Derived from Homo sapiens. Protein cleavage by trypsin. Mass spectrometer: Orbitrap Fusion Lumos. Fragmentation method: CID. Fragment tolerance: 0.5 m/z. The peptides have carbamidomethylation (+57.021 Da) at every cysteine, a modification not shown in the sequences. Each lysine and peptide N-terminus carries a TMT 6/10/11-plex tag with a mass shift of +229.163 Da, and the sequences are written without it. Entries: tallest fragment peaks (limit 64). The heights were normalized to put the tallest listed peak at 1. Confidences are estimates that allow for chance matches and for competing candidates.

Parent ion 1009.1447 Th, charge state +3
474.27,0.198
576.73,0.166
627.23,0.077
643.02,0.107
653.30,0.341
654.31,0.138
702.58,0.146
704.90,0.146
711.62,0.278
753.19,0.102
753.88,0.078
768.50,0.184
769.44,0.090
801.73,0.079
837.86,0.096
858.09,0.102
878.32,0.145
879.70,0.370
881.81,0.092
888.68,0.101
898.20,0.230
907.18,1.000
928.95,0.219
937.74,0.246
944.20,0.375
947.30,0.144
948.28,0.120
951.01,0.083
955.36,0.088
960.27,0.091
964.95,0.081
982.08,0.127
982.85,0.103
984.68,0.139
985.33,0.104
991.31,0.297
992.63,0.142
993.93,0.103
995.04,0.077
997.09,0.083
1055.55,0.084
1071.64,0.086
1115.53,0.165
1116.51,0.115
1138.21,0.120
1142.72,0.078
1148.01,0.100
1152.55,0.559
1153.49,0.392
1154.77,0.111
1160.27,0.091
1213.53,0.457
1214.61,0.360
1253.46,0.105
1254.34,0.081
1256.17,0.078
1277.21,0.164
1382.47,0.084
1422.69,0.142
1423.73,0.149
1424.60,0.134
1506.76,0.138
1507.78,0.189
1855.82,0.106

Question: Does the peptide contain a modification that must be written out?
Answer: Yes, this peptide carries phosphorylation on S7 and phosphorylation on T12.

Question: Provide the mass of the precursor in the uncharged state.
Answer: The calculation (m/z − 1.00728) × 3 returns 3024.412 Da.

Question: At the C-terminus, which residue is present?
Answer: The residue is arginine (R).

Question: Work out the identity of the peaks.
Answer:
y5: 653.30
y6 +D: 768.50
y9 +SSL: 1055.55
y10 +P: 1152.55
y10++: 576.73
y11 +T: 1253.46
y11++: 627.23
y13++ +PA: 711.62
y14++ +T[+79.9663]: 801.73
y16++ +PL: 907.18
y18++ +PA: 991.31
b2 +DE: 474.27
b8: 1142.72
b9 +A: 1213.53
b11 +PL: 1423.73
b15++: 937.74
y18-H2O++: 982.08
b9-H3PO4: 1115.53
b12-H3PO4: 1506.76
b12-H3PO4++: 753.88
b14-H3PO4++: 837.86
b15-H2O: 1855.82
b15-H3PO4++: 888.68
b20-H3PO4++: 1138.21
y5 M+1: 654.31
y6 M+1: 769.44
b9-H3PO4 M+1: 1116.51
y10 M+1: 1153.49
b9 M+1: 1214.61
y11 M+1: 1254.34
b11 M+1: 1424.60

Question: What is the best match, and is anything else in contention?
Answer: DEPPPLS[+79.9663]PAPLT[+79.9663]PATPSSLDPFFSR
Probability correct: 99%
Runners-up: none close

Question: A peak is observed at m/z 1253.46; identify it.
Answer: The peak at m/z 1253.46 is y11: the last 11 residues (TPSSLDPFFSR), charge 1+.

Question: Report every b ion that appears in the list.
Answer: b2, b8, b9, b11 and b15.

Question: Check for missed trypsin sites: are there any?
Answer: No site was missed.

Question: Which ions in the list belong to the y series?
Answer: y5, y6, y9, y10, y11, y13, y14, y16 and y18.